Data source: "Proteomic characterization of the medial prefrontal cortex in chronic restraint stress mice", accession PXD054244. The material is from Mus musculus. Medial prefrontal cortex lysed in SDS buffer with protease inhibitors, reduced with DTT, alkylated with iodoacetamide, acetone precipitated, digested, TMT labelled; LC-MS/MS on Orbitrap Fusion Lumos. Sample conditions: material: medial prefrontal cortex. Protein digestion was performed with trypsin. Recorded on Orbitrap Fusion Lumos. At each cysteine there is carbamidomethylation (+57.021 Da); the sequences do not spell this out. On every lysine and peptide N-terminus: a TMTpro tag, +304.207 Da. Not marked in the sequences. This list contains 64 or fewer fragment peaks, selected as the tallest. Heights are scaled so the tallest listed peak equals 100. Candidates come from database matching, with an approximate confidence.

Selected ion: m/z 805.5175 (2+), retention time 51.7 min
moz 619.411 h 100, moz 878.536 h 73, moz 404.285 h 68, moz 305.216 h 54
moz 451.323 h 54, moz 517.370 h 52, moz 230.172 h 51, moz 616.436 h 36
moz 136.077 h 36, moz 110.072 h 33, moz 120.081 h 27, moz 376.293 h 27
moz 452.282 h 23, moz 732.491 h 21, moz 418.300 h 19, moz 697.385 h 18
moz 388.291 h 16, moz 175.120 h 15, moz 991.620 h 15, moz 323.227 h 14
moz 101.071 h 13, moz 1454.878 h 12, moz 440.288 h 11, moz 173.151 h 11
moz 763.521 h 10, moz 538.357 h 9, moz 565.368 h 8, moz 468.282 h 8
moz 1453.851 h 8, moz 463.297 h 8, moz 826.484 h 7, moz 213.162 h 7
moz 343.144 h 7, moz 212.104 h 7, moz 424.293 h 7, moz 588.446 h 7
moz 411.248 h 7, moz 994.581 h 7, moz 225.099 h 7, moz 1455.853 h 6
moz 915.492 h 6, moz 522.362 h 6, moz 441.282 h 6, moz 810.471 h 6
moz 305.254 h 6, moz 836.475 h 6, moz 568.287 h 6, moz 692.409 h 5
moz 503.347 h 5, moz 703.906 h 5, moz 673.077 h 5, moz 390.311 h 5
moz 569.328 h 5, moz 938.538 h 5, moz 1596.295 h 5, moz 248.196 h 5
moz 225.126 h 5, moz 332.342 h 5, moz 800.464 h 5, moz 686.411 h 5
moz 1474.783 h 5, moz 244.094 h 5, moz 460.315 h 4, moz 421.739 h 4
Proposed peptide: VLVFDIPAK, 99%
Molecular formula: C65[13C]14H130N12[15N]4O18 | Calculated mass: 1609.0100 Da | Precursor error: +6.5 ppm | Bonds covered: 7 of 8 | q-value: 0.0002 | From protein: WD repeat-containing protein 54 (Wdr54, Q9R0D8) | Protein positions: 142-150 | Taxon: Mus musculus | Precursor neutral mass: 1609.020 Da | Residues whose order the peaks leave open: F4-D5
What each peak is:
- 120.081: F immonium
- 213.162: int. LV
- 305.216: cleaved tag
- 376.293: a1
- 404.285: b1
- 451.323: y1
- 517.370: b2
- 522.362: y2
- 588.446: a3
- 616.436: b3
- 619.411: y3
- 732.491: y4
- 878.536: b5
- 991.620: b6
- 994.581: y6